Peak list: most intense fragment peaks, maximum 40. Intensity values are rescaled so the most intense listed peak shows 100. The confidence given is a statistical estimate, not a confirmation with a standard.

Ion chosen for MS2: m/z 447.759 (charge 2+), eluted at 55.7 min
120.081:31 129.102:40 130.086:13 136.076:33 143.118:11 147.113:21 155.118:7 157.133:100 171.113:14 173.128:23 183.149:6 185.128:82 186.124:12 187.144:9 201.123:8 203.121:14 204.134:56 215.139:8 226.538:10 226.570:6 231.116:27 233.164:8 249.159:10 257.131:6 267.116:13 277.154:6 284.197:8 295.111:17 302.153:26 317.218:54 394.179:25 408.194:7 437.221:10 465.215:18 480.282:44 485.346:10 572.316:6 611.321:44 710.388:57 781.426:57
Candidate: IAVMYLGK 75%; LAVMYLGK 20%
These differ only by I and L, which have the same mass.
Measured neutral mass: 893.503 Da
Fragment ions (first sequence):
  147.113 y1
  204.134 y2
  317.218 y3
  480.282 y4
  611.321 y5
  710.388 y6
  781.426 y7
  185.128 b2
  284.197 b3
  129.102 y1-H2O
  130.086 y1-NH3
  186.124 y2-H2O
  157.133 a2
  143.118 AV-CO internal
  171.113 AV internal
  203.121 VM-CO internal
  231.116 VM internal
  249.159 YL-CO internal
  267.116 MY-CO internal
  277.154 YL internal
  295.111 MY internal
  302.153 AVM internal
  394.179 VMY internal
  408.194 MYL internal
  465.215 AVMY internal
  136.076 imm. Y

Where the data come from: This one is from Fervidobacterium pennivorans DSM 9078. The proteins underwent trypsin digestion. The instrument was Orbitrap Exploris 480.